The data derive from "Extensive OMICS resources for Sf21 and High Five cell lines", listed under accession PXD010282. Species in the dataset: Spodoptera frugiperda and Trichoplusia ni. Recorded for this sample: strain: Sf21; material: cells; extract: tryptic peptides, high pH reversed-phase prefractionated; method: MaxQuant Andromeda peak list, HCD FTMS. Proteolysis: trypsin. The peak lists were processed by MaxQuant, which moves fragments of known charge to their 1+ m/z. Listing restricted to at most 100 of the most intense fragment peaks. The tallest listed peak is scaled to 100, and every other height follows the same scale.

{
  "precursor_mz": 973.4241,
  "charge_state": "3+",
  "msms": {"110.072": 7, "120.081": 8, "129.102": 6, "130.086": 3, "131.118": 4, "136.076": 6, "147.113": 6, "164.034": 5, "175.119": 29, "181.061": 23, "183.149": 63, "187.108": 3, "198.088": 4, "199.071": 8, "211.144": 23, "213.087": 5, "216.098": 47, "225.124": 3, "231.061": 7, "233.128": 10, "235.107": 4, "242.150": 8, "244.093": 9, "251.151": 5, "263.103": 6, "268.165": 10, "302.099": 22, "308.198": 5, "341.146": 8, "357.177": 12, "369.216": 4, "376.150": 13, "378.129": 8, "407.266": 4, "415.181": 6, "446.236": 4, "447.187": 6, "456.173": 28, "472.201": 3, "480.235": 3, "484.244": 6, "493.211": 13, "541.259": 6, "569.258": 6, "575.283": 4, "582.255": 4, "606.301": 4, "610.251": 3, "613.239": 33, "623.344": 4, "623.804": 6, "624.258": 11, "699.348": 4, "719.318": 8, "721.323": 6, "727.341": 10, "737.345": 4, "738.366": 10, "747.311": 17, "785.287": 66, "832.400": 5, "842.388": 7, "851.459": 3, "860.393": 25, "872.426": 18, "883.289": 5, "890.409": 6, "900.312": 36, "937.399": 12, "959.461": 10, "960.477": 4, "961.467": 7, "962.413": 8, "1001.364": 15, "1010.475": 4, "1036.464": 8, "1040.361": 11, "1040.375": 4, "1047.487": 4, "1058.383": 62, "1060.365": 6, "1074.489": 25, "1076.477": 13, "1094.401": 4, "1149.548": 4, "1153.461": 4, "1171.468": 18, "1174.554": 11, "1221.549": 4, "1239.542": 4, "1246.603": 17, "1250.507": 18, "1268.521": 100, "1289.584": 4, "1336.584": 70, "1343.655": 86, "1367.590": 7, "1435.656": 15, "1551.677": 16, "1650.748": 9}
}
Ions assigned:
175.119,y1
613.239,y4
785.287,y6
900.312,y7
1001.364,y8
1058.383,y9
1171.468,y10
1268.521,y11
1367.590,y12
216.098,b2
1174.554,b10
1289.584,b11
1551.677,b13
1650.748,b14
959.461,b17++
883.289,y7-NH3
1040.375,y9-H2O
1153.461,y10-H2O
1250.507,y11-H2O
198.088,b2-H2O
199.071,b2-NH3
268.165,PIG internal
369.216,PIGT internal
376.150,PYD internal
378.129,DFD internal
447.187,PYDA internal
484.244,PIGTN(deam) internal
541.259,PIGTN(deam)G internal
610.251,PYDAY internal
747.311,PYDAYH internal
110.072,imm. H
120.081,imm. F
136.076,imm. Y
Proposed sequence: SQPYDAYHLVDFDVPIGTN(deam)GDC(cam)YDR 0.99
Formula: C128H180N32O45S
Precursor mass error: +0.1 ppm